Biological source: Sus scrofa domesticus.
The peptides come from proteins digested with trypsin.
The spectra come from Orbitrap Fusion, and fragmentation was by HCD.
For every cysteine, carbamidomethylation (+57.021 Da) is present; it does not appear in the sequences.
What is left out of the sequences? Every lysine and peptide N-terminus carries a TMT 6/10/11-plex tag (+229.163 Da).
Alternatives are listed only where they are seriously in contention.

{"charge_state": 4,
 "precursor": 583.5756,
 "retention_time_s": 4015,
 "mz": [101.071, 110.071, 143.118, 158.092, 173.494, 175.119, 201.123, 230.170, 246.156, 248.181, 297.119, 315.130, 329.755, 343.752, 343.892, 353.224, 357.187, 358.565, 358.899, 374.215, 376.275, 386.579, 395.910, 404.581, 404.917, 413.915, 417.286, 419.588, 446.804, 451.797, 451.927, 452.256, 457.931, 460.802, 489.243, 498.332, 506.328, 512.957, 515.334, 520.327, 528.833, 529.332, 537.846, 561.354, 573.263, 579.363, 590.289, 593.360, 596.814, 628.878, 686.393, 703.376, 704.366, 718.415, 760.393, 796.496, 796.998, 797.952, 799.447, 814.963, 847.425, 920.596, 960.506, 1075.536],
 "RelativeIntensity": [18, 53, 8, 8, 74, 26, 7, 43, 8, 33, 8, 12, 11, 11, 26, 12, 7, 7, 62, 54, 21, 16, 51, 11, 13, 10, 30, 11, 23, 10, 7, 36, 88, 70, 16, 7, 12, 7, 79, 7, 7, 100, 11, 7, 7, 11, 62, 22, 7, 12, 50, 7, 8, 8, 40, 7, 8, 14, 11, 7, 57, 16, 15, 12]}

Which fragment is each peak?
175.12 [y1], 246.16 [y2], 374.22 [y3], 489.24 [y4], 590.29 [y5], 703.38 [y6], 760.39 [y7], 847.43 [y8], 960.51 [y9], 1075.54 [y10], 343.75 [b2(2+)], 417.29 [b3(2+)], 920.60 [b4], 460.80 [b4(2+)], 529.33 [b5(2+)], 353.22 [b5(3+)], 593.36 [b6(2+)], 395.91 [b6(3+)], 628.88 [b7(2+)], 419.59 [b7(3+)], 686.39 [b8(2+)], 457.93 [b8(3+)], 814.96 [b11(2+)], 158.09 [y1-NH3], 357.19 [y3-NH3], 573.26 [y5-NH3], 451.80 [b4-H2O(2+)], 520.33 [b5-H2O(2+)], 201.12 [internal LS], 315.13 [internal QAD], 101.07 [imm(Q)], 110.07 [imm(H)], 230.17 [whole tag]

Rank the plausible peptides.
KVFSHQADLSGITDQAR, 0.99

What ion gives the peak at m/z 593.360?
m/z 593.360 represents b6(2+), namely the first 6 residues (KVFSHQ), charge 2+.

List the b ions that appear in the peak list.
b2, b3, b4, b5, b6, b7, b8 and b11.

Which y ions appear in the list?
y1, y2, y3, y4, y5, y6, y7, y8, y9 and y10.

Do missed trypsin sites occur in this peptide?
1 missed: after K1.